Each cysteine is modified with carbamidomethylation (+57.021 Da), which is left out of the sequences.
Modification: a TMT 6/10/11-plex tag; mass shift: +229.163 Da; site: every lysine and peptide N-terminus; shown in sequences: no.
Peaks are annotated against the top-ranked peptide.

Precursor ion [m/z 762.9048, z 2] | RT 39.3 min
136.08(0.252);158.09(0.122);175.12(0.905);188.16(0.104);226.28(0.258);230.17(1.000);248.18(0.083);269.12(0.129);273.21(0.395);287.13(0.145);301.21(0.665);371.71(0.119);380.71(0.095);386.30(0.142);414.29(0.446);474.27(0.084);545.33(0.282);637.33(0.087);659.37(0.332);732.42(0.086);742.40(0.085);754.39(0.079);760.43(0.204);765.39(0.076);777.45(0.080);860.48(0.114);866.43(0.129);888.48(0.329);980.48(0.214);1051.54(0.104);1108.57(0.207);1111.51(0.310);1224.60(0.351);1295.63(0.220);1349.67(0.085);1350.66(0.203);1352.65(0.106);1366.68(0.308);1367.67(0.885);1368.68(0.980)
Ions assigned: 136.08 [imm. Y]; 158.09 [y1-NH3]; 175.12 [y1]; 230.17 [whole tag]; 273.21 [a1]; 287.13 [y2-NH3]; 301.21 [b1]; 386.30 [a2]; 414.29 [b2]; 474.27 [y4]; 545.33 [b3]; 637.33 [y5]; 659.37 [b4]; 742.40 [b5-H2O]; 754.39 [precursor-NH3^2]; 765.39 [y6]; 860.48 [a6]; 866.43 [y7]; 888.48 [b6]; 980.48 [y8]; 1051.54 [b7]; 1108.57 [b8]; 1111.51 [y9]; 1224.60 [y10]
Proposed peptide: ALMNTQYGLER, probability 99%
Modified residues: only the fixed ones | Molecular formula: C63[13C]4H110N17[15N]O20S | Mass error: -1.2 ppm | Share of listed intensity explained: 63% | Bond coverage: 9 of 10 | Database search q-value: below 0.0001 | Protein's organism: Homo sapiens

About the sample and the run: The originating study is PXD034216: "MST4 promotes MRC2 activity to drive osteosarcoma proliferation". Sample origin: Homo sapiens. Recorded for this sample: strain: SaOS-2; material: osteosarcoma cells; tmt mix: MST4 overexpression and empty vector control, three replicates each. Digestion enzyme: trypsin. Fragmentation: HCD; instrument: Orbitrap Fusion.